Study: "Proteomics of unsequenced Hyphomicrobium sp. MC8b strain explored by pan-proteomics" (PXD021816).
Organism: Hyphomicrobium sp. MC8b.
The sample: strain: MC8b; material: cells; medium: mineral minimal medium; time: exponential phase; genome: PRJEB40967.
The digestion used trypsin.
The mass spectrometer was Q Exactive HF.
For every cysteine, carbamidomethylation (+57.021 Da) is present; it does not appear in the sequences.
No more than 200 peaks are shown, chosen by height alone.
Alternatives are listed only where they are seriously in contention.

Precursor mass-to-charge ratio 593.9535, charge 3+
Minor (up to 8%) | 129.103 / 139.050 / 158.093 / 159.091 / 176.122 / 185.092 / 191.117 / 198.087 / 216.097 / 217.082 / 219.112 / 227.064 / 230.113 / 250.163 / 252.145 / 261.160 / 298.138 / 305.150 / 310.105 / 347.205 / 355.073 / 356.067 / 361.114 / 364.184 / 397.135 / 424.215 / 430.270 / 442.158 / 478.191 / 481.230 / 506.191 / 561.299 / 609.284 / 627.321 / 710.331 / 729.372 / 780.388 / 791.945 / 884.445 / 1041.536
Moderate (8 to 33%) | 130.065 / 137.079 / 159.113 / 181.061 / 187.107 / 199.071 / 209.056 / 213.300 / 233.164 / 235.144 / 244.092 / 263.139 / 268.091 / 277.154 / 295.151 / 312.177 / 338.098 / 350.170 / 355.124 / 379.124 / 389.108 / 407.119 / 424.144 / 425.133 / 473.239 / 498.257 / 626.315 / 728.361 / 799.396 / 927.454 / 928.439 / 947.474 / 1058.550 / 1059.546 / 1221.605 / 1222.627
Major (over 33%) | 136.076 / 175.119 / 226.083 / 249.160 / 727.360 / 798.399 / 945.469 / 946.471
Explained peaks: 175.12 y1 +R, 312.18 y2 +H, 498.26 y3 +W, 626.32 y4 +Q, 727.36 y5 +T, 364.18 y5^2, 798.40 y6 +A, 945.47 y7 +F, 473.24 y7^2, 1058.55 y8 +I, 1221.61 y9 +Y, 244.09 b2 +EN, 158.09 y1-NH3, 295.15 y2-NH3, 481.23 y3-NH3, 609.28 y4-NH3, 305.15 y4-NH3^2, 710.33 y5-NH3, 780.39 y6-H2O, 927.45 y7-H2O, 928.44 y7-NH3, 1041.54 y8-NH3, 226.08 b2-H2O, 227.06 b2-NH3, 355.12 b3-H2O, 442.16 b4-H2O, 216.10 a2, 159.11 internal SV-CO, 187.11 internal SV, 191.12 internal FA-CO, 199.07 internal ES-H2O, 217.08 internal ES, 219.11 internal FA, 230.11 internal TQ, 233.16 internal IF-CO, 235.14 internal VY-CO, 249.16 internal YI-CO, 261.16 internal IF, 263.14 internal VY, 277.15 internal YI, 350.17 internal SVY, 136.08 immonium Y, 159.09 immonium W, 137.08 immonium Y+i, 176.12 y1+i, 250.16 internal YI-CO+i, 627.32 y4+i, 728.36 y5+i, 799.40 y6+i, 946.47 y7+i, 947.47 y7+2i, 1059.55 y8+i
Candidates:
  ENESVYIFATQWHR	99%
Formula: C81H114N22O24
Monoisotopic mass: 1778.8376 Da
Share of listed intensity explained: 79%
Precursor neutral mass: 1778.839 Da